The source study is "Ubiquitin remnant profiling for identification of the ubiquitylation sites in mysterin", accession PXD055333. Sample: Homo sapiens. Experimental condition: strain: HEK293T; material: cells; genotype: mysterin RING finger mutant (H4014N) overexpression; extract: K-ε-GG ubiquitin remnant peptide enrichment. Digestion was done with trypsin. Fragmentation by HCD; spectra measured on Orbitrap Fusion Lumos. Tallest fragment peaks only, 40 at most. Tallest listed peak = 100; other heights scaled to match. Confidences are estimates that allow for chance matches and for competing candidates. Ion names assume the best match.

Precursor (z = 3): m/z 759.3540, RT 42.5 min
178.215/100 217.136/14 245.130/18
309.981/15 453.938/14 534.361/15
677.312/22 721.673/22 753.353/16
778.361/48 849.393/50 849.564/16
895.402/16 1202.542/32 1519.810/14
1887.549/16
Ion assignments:
* 217.136 = a2+
* 245.130 = b2+
* 677.312 = y7+
* 753.353 = precursor-H2O+++
* 778.361 = y8+
* 849.393 = y9+
* 895.402 = y18++
Rank 1: LMELHGEGSSSGK(+114.04)ATGDETGAK
Confidence in the match: 60%
Observed mass: 2275.040 Da